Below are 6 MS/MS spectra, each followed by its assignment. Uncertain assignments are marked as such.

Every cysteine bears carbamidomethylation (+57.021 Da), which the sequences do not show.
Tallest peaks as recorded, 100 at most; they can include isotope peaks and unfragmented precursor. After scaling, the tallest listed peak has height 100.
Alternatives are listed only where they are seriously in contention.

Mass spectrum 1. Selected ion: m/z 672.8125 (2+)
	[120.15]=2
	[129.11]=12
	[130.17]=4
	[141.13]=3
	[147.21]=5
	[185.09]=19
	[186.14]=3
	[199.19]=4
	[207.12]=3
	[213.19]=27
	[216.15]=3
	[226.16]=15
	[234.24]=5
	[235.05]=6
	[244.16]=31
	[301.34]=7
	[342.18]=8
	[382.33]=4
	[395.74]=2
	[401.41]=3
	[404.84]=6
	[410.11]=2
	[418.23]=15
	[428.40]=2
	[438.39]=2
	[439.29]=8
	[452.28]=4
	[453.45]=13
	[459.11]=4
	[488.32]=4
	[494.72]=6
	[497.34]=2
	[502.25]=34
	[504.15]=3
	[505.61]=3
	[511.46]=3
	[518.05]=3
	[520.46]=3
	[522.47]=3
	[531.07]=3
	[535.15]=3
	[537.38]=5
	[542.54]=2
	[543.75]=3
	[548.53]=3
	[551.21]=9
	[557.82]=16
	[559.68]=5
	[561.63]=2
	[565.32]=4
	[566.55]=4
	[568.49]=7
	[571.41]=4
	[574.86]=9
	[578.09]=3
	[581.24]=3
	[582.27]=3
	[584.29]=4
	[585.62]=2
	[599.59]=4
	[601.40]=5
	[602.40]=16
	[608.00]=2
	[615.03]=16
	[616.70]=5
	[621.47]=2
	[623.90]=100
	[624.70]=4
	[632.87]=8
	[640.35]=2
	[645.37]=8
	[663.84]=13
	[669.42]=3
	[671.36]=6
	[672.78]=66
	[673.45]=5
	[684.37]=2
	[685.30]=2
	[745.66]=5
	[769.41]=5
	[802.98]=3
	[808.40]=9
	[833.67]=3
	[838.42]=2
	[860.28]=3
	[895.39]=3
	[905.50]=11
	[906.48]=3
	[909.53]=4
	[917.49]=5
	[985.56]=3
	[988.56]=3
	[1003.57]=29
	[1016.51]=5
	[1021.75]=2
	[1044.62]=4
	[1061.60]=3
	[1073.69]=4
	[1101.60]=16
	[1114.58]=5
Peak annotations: 147.21 y1+ +K | 234.24 y2+ +S | 418.23 y4+ +PS | 602.40 y6+ +PS | 769.41 y7+ +S[+79.9663] | 1003.57 y9+ +PH | 502.25 y9++ | 213.19 b2+ +LV | 342.18 b3+ +E | 439.29 b4+ +P | 129.11 y1-H2O+ | 216.15 y2-H2O+ | 584.29 y6-H2O+ | 808.40 y8-H3PO4+ | 905.50 y9-H3PO4+ | 453.45 y9-H3PO4++ | 1114.58 y10-H2O+ | 557.82 y10-H2O++ | 645.37 b6-H3PO4+ | 185.09 a2+ | 623.90 parent-H3PO4++ | 663.84 parent-H2O++
Rank 1: LVEPHS[+79.9663]PSPSSK
Est. probability: 98%
Runners-up: none close
Theoretical neutral mass: 1343.6122 Da

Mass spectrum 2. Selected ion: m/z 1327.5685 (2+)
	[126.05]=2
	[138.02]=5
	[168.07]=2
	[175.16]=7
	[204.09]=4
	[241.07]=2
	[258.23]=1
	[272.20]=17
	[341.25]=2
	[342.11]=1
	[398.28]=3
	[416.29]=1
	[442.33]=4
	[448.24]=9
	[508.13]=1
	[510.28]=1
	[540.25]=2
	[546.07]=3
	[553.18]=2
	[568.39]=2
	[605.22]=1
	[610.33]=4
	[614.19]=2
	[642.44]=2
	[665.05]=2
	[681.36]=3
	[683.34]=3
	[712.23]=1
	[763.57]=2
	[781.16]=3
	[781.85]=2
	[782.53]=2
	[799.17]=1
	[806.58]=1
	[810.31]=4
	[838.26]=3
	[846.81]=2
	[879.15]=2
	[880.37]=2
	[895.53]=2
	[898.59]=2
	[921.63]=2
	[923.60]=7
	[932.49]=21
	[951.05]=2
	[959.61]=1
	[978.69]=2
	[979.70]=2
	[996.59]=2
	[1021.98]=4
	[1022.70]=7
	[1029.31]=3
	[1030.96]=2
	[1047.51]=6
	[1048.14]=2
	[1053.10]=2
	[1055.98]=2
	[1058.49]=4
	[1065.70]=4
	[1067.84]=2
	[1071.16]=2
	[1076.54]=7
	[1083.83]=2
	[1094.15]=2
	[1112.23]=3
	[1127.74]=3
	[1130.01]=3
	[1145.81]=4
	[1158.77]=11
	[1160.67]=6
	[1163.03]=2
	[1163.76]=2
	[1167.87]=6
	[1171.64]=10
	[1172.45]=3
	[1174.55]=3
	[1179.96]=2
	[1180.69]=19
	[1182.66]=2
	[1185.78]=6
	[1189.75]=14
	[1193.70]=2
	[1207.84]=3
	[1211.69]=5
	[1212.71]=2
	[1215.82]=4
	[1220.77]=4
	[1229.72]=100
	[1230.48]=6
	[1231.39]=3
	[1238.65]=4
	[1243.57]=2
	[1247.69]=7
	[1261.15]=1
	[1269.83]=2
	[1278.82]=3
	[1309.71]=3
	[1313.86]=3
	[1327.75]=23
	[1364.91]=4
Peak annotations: 175.16 y1+ +R | 272.20 y2+ +P | 540.25 y4+ +TS[+79.9663] | 1174.55 y10+ | 610.33 b6+ | 681.36 b7+ +A | 923.60 b9+ +EI | 1022.70 b10+ +V | 1185.78 b11+ +Y | 1313.86 b12+ +K | 442.33 y4-H3PO4+ | 880.37 y8-H3PO4+ | 1076.54 y10-H3PO4+ | 1243.57 y11-H3PO4+ | 398.28 b4-H2O+ | 782.53 a8+
Rank 1: AKTDHGAEIVYKS[+79.9663]PVVS[+79.9663]GDTS[+79.9663]PR
Est. probability: 95%
Runners-up: none close
Theoretical neutral mass: 2653.1227 Da

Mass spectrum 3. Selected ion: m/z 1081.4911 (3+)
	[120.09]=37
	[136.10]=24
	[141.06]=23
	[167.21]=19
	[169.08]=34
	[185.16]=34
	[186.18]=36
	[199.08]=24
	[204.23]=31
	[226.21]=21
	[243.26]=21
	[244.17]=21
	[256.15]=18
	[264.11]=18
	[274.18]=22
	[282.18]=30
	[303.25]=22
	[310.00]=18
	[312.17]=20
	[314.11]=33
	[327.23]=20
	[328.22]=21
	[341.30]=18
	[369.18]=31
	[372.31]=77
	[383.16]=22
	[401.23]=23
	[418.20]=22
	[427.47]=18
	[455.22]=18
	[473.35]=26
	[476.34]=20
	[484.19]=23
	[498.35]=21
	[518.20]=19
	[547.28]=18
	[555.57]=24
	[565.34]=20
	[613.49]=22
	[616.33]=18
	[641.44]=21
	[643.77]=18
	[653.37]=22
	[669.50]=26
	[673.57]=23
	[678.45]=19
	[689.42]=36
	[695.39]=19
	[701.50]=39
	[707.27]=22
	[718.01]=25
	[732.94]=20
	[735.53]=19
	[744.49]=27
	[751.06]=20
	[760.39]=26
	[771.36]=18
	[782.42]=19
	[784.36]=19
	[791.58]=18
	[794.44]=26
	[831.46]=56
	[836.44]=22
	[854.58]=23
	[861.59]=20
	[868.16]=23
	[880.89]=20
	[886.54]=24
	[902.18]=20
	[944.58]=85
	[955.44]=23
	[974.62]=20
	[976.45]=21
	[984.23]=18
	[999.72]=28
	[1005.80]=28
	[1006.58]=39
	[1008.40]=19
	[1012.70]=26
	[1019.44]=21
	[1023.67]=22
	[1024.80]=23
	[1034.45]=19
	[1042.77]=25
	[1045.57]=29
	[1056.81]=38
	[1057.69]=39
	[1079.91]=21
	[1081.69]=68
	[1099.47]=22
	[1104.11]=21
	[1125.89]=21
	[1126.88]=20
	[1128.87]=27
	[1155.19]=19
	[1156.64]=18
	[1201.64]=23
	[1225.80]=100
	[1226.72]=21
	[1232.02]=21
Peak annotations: 372.31 y3+ +PQK | 473.35 y4+ +T | 673.57 y6+ +TV | 744.49 y7+ +A | 831.46 y8+ +S | 944.58 y9+ +L | 1057.69 y10+ +L | 1128.87 y11+ +A | 1225.80 y12+ +P | 282.18 b2+ +NS[+79.9663] | 264.11 b2-H2O+ | 418.20 b4-H3PO4+ | 565.34 b5-H3PO4+ | 401.23 a3+ | 120.09 imm. F | 1226.72 y12+ isotope
Rank 1: NS[+79.9663]FSFSDEKLNS[+79.9663]PTDSTPALLSATVTPQK
Est. probability: 25%
Runners-up: NSFS[+79.9663]FSDEKLNS[+79.9663]PTDSTPALLSATVTPQK - 25%; NS[+79.9663]FSFSDEKLNSPTDST[+79.9663]PALLSATVTPQK - 10%; NSFS[+79.9663]FSDEKLNSPTDST[+79.9663]PALLSATVTPQK - 10%
The doubt is over which residue is modified.

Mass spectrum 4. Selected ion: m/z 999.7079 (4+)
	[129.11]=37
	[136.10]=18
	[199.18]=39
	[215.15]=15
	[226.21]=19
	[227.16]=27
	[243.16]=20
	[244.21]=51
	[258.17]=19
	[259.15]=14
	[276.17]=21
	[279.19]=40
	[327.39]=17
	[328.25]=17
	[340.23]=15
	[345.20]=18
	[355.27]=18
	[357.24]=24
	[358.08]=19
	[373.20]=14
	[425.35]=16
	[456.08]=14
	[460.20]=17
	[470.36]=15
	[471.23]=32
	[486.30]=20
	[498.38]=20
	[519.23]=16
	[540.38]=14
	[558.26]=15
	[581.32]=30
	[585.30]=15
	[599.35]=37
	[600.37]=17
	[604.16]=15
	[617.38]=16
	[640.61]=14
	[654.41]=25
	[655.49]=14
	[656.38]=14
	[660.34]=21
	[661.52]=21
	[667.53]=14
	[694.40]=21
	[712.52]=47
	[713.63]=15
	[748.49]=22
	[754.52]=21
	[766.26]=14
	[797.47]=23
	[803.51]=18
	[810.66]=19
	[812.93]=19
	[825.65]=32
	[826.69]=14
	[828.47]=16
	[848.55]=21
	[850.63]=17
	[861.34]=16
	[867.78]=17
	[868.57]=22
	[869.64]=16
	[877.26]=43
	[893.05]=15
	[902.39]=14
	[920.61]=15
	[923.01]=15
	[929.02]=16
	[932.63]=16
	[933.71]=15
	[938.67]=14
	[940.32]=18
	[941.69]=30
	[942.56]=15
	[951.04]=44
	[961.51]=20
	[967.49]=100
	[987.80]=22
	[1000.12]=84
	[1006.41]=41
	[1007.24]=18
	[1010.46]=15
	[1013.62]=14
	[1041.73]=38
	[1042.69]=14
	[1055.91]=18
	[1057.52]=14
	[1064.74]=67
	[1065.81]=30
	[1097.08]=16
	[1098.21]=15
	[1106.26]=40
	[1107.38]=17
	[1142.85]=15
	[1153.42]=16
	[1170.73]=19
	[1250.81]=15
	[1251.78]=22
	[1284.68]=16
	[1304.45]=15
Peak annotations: 244.21 y2+ +PK | 373.20 y3+ +E | 460.20 y4+ +S | 660.34 y6+ +TV | 797.47 y7+ +H | 868.57 y8+ +A | 967.49 y9+ +V | 1064.74 y10+ +P | 877.26 y17++ | 941.69 y18++ +E | 1006.41 y19++ +E | 1041.73 y20++ +A | 1106.26 y21++ +E | 1170.73 y22++ +E | 328.25 b3+ +LLT | 470.36 b5+ +AA | 599.35 b6+ +E | 712.52 b7+ +L | 825.65 b8+ +L | 938.67 b9+ +L | 129.11 y1-H2O+ | 226.21 y2-H2O+ | 355.27 y3-H2O+ | 581.32 b6-H2O+ | 920.61 b9-H2O+ | 199.18 a2+ | 227.16 b2+ or y2-NH3+ | 136.10 imm. Y | 600.37 b6+ isotope | 713.63 b7+ isotope | 826.69 b8+ isotope | 869.64 y8+ isotope | 1065.81 y10+ isotope
Rank 1: LLTAAELLLDYDTGS[+79.9663]EEAEEGAESSQEPVAHTVSEPK
Est. probability: 40%
Runners-up: LLTAAELLLDYDT[+79.9663]GSEEAEEGAESSQEPVAHTVSEPK - 35%; LLTAAELLLDY[+79.9663]DTGSEEAEEGAESSQEPVAHTVSEPK - 20%
The doubt is over which residue is modified.

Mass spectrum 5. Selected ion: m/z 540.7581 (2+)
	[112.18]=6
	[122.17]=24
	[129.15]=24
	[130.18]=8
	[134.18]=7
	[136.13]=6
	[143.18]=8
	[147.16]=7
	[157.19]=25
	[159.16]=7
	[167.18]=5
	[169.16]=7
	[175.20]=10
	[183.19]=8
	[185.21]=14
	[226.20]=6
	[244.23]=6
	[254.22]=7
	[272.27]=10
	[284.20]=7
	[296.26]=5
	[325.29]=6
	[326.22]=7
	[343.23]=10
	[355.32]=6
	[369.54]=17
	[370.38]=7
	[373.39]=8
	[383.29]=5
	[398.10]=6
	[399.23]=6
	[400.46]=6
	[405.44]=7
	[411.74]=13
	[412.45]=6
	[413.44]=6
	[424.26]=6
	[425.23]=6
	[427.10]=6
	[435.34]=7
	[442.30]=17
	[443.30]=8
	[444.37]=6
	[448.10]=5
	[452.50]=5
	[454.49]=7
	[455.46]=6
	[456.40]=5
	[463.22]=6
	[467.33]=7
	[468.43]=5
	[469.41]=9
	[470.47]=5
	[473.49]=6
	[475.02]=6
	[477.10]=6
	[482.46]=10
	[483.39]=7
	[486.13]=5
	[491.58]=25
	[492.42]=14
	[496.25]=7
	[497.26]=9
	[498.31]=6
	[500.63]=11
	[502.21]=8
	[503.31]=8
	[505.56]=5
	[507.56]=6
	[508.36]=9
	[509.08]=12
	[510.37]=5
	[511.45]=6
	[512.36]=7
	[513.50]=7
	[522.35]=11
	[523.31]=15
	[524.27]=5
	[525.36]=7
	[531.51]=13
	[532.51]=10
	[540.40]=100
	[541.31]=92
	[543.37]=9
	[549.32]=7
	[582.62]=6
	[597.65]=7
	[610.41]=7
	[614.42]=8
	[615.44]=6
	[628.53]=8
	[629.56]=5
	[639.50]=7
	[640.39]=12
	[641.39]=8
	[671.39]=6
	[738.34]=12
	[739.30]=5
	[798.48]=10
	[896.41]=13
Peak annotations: 175.20 y1+ +R | 373.39 y3+ +PT | 738.34 y6+ +PTS[+79.9663] | 405.44 y7++ +A | 896.41 y8+ +S | 185.21 b2+ +AI | 272.27 b3+ +S | 343.23 b4+ +A | 442.30 y4-H3PO4+ | 543.37 y5-H3PO4+ | 640.39 y6-H3PO4+ | 798.48 y8-H3PO4+ | 167.18 b2-H2O+ | 254.22 b3-H2O+ | 325.29 b4-H2O+ | 610.41 b7-H3PO4+ | 157.19 a2+ | 244.23 a3+ | 491.58 parent-H3PO4++ | 531.51 parent-H2O++ | 739.30 y6+ isotope
Rank 1: AISAPTS[+79.9663]PTR
Est. probability: 90%
Runners-up: AISAPTSPT[+79.9663]R - 5%
The doubt is over which residue is modified.
Theoretical neutral mass: 1079.5012 Da

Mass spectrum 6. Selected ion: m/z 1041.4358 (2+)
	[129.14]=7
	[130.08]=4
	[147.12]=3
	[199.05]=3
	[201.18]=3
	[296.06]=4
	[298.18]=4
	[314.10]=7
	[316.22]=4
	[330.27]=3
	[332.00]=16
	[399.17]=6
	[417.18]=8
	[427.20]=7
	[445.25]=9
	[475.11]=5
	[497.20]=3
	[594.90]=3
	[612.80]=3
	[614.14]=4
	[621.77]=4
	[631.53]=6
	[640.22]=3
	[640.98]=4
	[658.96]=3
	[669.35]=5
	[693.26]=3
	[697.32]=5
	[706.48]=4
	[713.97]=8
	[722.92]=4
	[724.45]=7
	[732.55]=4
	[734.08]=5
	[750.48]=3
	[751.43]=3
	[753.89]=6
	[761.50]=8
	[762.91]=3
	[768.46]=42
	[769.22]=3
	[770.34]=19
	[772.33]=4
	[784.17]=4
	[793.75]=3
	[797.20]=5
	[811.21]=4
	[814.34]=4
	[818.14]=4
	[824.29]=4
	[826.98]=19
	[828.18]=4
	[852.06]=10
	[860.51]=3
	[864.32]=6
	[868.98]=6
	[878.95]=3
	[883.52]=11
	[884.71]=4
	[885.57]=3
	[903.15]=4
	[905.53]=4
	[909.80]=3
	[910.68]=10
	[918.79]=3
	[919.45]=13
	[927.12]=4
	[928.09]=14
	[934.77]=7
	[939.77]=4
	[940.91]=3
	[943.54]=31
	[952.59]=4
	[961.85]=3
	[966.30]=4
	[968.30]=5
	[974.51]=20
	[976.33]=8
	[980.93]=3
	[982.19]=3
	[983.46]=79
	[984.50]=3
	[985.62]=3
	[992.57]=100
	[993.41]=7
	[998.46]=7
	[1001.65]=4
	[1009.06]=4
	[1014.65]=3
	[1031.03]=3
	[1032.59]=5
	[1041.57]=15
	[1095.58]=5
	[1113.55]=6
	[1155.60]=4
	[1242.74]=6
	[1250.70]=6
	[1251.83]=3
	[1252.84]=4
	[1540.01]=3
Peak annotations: 147.12 y1+ +K | 631.53 y5+ | 768.46 y6+ +H | 883.52 y7+ +D | 998.46 y8+ +D | 1113.55 y9+ +D | 621.77 y10++ +E | 332.00 b3+ +ESD | 445.25 b4+ +I | 129.14 y1-H2O+ | 330.27 y3-NH3+ | 750.48 y6-H2O+ | 751.43 y6-NH3+ | 1095.58 y9-H2O+ | 770.34 y13-H3PO4++ | 826.98 y14-H3PO4++ | 928.09 y16-H3PO4++ | 199.05 b2-H2O+ | 314.10 b3-H2O+ | 427.20 b4-H2O+ | 919.45 b16-H3PO4++ | 417.18 a4+ | 697.32 a6+ | 992.57 parent-H3PO4++ | 884.71 y7+ isotope
Rank 1: ESDILS[+79.9663]DEDDDHRQTVK
Est. probability: 99%
Runners-up: none close
Theoretical neutral mass: 2080.8586 Da

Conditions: In terms of species, the sample is from Homo sapiens. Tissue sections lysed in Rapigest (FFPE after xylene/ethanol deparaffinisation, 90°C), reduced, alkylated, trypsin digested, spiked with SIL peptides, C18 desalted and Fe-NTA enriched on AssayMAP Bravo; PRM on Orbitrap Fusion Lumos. Instrument = Orbitrap Fusion Lumos. MS2 resolution: low (0.5 m/z tolerance).